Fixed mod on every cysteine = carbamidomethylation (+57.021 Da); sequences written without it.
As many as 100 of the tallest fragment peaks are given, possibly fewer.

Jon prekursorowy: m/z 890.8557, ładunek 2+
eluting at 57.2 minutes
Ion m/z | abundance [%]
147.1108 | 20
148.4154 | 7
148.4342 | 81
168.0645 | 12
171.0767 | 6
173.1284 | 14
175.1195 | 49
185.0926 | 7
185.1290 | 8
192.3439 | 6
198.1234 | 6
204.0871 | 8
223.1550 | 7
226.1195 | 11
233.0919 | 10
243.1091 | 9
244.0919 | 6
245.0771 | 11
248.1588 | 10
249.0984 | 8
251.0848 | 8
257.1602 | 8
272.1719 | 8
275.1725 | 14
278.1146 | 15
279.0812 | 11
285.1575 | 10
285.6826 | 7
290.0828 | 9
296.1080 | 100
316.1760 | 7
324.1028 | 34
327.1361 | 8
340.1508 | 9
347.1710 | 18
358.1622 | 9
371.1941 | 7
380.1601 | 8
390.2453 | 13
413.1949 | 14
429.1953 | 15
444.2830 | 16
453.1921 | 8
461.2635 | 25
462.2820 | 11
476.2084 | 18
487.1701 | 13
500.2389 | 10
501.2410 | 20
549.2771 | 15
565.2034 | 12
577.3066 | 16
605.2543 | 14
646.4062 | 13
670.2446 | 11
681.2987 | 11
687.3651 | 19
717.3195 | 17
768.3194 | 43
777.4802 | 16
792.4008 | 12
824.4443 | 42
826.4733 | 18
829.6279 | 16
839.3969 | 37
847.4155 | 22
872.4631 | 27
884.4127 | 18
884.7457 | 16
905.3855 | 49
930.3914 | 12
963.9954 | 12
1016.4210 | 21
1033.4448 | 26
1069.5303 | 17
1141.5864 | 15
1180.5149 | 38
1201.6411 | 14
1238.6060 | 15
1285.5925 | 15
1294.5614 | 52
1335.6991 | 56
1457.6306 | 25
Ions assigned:
175.1195 → y1 +R
347.1710 → y3 +GD
476.2084 → y4 +E
605.2543 → y5 +E
768.3194 → y6 +Y
905.3855 → y7 +H
453.1921 → y7^2
1033.4448 → y8 +Q
1180.5149 → y9 +F
1294.5614 → y10 +N
1457.6306 → y11 +Y
324.1028 → b2 +CY
487.1701 → b3 +Y
1016.4210 → y8-NH3
296.1080 → a2
413.1949 → int(FQH)
429.1953 → int(QHY)
Proposed peptides:
  CYYNFQHYEEGDR: 0.99
Elemental formula: C78H101N21O26S; Monoisotopic mass: 1779.6947 Da; Explained intensity: 36%; Cleavages seen: 10 of 12; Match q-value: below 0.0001; From protein: VWFC domain-containing protein (g.37336, A0A1B6EM93); Residues: 53-65; Order not shown by the fragments: C1-Y2, G11-D12

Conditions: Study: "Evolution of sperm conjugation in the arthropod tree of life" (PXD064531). Recorded for this sample: organism: Cuerna striata; material: spermatostyles (pooled from several males); extract: SDS-PAGE gel slice, in-gel tryptic digest; fraction: gel slice 2. Enzyme: trypsin. Tandem mass spectra were obtained on Orbitrap Fusion Lumos.